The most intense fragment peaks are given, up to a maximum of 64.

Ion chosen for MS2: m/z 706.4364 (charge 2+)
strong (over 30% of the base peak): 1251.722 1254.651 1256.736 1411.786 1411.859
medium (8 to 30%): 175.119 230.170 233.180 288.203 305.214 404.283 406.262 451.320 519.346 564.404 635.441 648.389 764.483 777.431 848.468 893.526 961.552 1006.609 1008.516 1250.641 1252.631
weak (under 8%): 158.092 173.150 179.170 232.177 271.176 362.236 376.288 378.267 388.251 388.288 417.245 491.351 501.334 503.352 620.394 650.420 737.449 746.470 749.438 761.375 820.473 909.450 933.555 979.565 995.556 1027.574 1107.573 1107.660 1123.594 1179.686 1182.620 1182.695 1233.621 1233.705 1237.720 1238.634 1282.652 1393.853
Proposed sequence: [TMTpro]-TIEEALK[TMTpro]
Probability: 0.55
Could also be: [TMTpro]-TLEEALK[TMTpro] - 0.35; [TMTpro]-TIEEAIK[TMTpro] - 0.05
Observed mass: 1410.858 Da
Fragment annotation for the first candidate: cleaved tag at 305.21, a1 at 378.27, b1 at 406.26, y1 at 451.32, a2 at 491.35, b2-H2O at 501.33, b2 at 519.35, y2 at 564.40, a3 at 620.39, y3 at 635.44, b3 at 648.39, y4-H2O at 746.47, a4 at 749.44, y4 at 764.48, b4 at 777.43, a5 at 820.47, b5 at 848.47, y5 at 893.53, a6 at 933.56, b6 at 961.55, y6 at 1006.61, precursor at 1411.86

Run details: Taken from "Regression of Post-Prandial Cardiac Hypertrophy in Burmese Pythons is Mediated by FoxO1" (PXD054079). The material is from Python bivittatus. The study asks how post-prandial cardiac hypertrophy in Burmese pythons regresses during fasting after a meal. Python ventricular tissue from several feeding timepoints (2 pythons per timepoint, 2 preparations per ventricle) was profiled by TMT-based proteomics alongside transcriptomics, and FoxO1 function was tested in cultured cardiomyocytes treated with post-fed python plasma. Conditions of this sample: material: heart ventricle tissue; mixed: pooled feeding timepoints (TMT multiplex). Cleavage enzyme: trypsin. Acquisition was done on Q Exactive HF-X. These are deconvoluted peaks, so an ion of higher charge, the precursor included, can appear at its 1+ m/z.